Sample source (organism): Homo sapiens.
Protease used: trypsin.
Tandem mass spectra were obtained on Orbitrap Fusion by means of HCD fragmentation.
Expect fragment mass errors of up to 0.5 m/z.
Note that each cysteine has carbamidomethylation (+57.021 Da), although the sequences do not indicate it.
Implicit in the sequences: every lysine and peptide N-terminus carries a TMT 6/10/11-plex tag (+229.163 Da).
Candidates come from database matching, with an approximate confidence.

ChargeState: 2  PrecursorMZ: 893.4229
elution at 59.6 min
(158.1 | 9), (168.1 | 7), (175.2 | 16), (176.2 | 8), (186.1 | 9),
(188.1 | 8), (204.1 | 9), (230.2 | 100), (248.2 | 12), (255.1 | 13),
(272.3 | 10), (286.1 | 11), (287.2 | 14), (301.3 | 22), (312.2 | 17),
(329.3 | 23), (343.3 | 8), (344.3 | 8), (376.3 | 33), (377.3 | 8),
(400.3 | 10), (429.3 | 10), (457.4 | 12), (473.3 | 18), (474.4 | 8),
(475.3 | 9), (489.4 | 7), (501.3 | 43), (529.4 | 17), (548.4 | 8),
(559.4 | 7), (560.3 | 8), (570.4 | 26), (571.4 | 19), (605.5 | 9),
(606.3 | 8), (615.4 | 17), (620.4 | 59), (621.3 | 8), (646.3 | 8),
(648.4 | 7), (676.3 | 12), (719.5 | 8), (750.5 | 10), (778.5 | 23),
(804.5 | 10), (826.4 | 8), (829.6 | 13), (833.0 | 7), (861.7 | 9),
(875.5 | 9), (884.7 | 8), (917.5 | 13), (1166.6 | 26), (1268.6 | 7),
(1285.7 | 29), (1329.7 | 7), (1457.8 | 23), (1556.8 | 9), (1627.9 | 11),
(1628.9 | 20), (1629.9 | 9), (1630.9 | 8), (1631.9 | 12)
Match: VGDNYLCDYQGPR 99%
Mods: only the fixed ones | Formula: C74[13C]4H117N20[15N]O25S | Monoisotopic mass: 1784.8355 Da | Precursor error: -2.4 ppm | Matched intensity: 41% | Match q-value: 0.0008 | Taxon: Homo sapiens | Neutral mass: 1784.831 Da | Residues the ladder does not order: V1-D3, L6-D8, Q10-G11
Peak annotations:
- 175.2: y1
- 272.3: y2
- 457.4: y4
- 620.4: y5
- 1285.7: y10
- 501.3: b3
- 615.4: b4
- 778.5: b5
- 1166.6: b8
- 1329.7: b9
- 158.1: y1-NH3
- 312.2: y3-NH3
- 1268.6: y10-NH3
- 301.3: a1
- 473.3: a3
- 750.5: a5
- 329.3: y3 or b1
- 1457.8: b10 or y12
- 884.7: prec-H2O++
- 621.3: y5 isotope